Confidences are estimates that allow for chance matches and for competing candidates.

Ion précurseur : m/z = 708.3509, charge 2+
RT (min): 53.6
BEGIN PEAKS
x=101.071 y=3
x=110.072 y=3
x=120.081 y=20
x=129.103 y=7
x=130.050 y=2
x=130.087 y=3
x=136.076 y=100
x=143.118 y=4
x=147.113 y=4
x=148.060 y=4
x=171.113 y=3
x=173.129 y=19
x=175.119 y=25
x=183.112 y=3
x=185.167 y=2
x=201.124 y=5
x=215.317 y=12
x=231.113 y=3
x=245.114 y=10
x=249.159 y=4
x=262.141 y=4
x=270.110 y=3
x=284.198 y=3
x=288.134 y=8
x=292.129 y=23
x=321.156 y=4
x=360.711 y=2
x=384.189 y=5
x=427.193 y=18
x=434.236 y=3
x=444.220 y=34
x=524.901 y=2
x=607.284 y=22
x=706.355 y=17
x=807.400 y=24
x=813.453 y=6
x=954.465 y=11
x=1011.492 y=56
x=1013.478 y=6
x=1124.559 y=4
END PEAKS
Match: AGYLGFTVYPGDR
Match confidence: high
Other contenders: none found
Elemental formula: C66H94N16O19 | Calculated mass: 1414.6881 Da | Matched intensity: 80% | Source protein: Nuclear pore membrane glycoprotein 210 (Nup210, Q9QY81) | Residues: 345-357 | Cleavage: one end was not made by the enzyme
Matched peaks:
ion	m/z
y1	175.119
y4	444.220
y5	607.284
y6	706.355
y7	807.400
y8	954.465
y9	1011.492
b3	292.129
y4-17	427.193
a2	101.071
internal-LG-28	143.118
internal-LG	171.113
internal-TV-28	173.129
internal-TV-18	183.112
internal-TV	201.124
internal-PGD	270.110
immonium F	120.081
immonium Y	136.076

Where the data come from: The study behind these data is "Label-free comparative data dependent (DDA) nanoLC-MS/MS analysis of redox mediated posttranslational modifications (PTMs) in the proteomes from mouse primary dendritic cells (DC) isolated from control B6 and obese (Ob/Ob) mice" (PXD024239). Species of origin: Mus musculus. Protease used: trypsin. The data come from Q Exactive HF.